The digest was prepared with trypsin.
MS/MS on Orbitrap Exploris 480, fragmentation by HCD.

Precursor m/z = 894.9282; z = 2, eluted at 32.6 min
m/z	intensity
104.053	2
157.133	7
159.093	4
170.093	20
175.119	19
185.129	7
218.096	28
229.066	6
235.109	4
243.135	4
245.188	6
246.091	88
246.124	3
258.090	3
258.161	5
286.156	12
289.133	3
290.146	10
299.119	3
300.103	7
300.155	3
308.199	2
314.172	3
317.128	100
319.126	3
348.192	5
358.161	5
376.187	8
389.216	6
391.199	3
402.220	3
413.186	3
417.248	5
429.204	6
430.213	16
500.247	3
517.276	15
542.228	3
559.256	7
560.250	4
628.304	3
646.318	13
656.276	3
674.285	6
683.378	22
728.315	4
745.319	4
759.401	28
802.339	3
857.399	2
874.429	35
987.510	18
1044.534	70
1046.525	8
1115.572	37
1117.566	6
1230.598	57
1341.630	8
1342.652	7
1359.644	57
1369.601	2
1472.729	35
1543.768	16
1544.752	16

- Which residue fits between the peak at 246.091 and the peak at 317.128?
  Gap of 71.037 observed, consistent with residue mass 71.037 for alanine (A).

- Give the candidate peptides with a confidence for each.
  NMALEDAGLDLEQVDR
Confidence: very high, 99%
Next best: none close

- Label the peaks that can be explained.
  104.053: imm M
157.133: internal AL-CO
175.119: y(1)
185.129: internal AL
218.096: a(2)
229.066: b(2)-NH3
243.135: internal LE
246.091: b(2)
289.133: a(3)
290.146: y(2)
299.119: b(3)-H2O
300.103: b(3)-NH3
314.172: internal ALE
317.128: b(3)
358.161: internal LED
389.216: y(3)
402.220: a(4)
413.186: b(4)-NH3
430.213: b(4)
500.247: y(4)-NH3
517.276: y(4)
542.228: b(5)-NH3
559.256: b(5)
628.304: y(5)-H2O
646.318: y(5)
656.276: b(6)-H2O
674.285: b(6)
745.319: b(7)
759.401: y(6)
802.339: b(8)
857.399: y(7)-NH3
874.429: y(7)
987.510: y(8)
1044.534: y(9)
1115.572: y(10)
1230.598: y(11)
1341.630: y(12)-H2O
1359.644: y(12)
1472.729: y(13)
1543.768: y(14)

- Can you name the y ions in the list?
  y1, y2, y3, y4, y5, y6, y7, y8, y9, y10, y11, y12, y13 and y14.

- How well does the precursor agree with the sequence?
  Theoretical m/z 894.9253; mass error +3.3 ppm.

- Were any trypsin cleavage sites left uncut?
  Zero missed sites.

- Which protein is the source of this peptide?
  3-oxoacyl-[acyl-carrier-protein] synthase 2 (SAMN02745219_01232, A0A1M6EKQ5, Desulfofundulus thermosubterraneus), residues 82 to 97.